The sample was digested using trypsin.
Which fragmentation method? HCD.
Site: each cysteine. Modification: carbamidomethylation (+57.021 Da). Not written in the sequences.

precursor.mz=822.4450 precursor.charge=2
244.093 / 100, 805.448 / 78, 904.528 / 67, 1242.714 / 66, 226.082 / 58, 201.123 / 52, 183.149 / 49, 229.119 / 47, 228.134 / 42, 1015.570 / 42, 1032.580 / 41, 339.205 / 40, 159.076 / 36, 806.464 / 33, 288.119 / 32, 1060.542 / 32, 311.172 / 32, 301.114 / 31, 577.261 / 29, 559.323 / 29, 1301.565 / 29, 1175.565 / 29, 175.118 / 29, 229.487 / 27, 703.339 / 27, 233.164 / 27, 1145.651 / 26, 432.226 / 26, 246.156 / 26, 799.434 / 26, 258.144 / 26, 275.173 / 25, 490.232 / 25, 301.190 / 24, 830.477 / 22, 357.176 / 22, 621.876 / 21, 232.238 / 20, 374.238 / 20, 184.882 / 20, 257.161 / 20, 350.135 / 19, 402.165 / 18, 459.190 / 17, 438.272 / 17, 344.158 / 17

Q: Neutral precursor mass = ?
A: By the relation M = (m/z − 1.00728) × 2, M is 1642.875 Da.

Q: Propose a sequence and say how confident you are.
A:
1) TGENPLQVFVNAVQK (0.99)

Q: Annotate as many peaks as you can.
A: y7 (805.45); y8 (904.53); y11 (1242.71); y9-NH3 (1015.57); y9 (1032.58); internal PLQ (339.21); b2 (159.08); b3 (288.12); internal GEN (301.11); y5 (559.32); y10 (1145.65); internal FVNA (432.23); y2-NH3 (258.14); y2 (275.17); y11++ (621.88); y3 (374.24); y2-H2O (257.16); b4 (402.17); internal PLQV (438.27)

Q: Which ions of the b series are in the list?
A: b2, b3 and b4.

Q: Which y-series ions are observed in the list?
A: y2, y3, y5, y7, y8, y9, y10 and y11.

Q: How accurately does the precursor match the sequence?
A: We calculate m/z 822.4412, so the error is +4.6 ppm.

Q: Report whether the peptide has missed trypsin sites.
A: No missed cleavages.